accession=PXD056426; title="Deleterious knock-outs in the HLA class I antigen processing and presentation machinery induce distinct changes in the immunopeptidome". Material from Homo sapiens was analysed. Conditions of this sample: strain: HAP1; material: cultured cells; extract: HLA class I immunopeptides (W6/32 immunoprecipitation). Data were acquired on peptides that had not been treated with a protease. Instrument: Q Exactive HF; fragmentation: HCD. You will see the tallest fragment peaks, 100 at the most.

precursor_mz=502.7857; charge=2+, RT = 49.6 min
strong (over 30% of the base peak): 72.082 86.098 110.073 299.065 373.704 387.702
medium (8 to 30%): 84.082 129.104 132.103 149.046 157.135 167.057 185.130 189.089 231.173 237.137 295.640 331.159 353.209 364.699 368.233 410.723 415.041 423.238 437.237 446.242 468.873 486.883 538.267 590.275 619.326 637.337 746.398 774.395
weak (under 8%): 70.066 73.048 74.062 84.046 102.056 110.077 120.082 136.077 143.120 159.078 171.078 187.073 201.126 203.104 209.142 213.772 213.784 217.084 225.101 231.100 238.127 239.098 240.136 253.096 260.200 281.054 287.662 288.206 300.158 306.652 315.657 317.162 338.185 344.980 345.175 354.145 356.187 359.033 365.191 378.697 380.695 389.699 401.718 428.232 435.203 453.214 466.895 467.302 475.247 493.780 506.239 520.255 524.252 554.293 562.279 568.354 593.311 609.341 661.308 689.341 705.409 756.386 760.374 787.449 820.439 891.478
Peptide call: LADHTVHVL
Confidence: 0.99
Modifications: none | Theoretical neutral mass: 1003.5451 Da | Precursor error: +11.7 ppm | Intensity explained: 61% | Bonds covered: 8 of 8 | Stretches of unproven order: none
Peaks accounted for:
72.08	Imm-V
74.06	Imm-T
86.10	Imm-L/I
110.07	Imm-H
132.10	y1
157.14	a2
159.08	AD-28 internal
185.13	b2
187.07	AD internal
201.13	TV internal
209.14	VH-28 internal
225.10	DH-28 internal
231.17	y2
237.14	VH internal
253.10	DH internal
300.16	b3
338.19	HTV internal
353.21	y6(2+)
354.15	DHT internal
368.23	y3
378.70	b7-18(2+)
387.70	b7(2+)
401.72	y7-18(2+)
410.72	y7(2+)
428.23	b8-18(2+)
437.24	b8(2+)
446.24	y8(2+)
453.21	DHTV internal
467.30	y4
475.25	HTVH internal
493.78	prec-18(2+)
520.26	b5-18
538.27	b5
568.35	y5
609.34	a6
619.33	b6-18
637.34	b6
705.41	y6
746.40	a7
756.39	b7-18
774.40	b7
820.44	y7
891.48	y8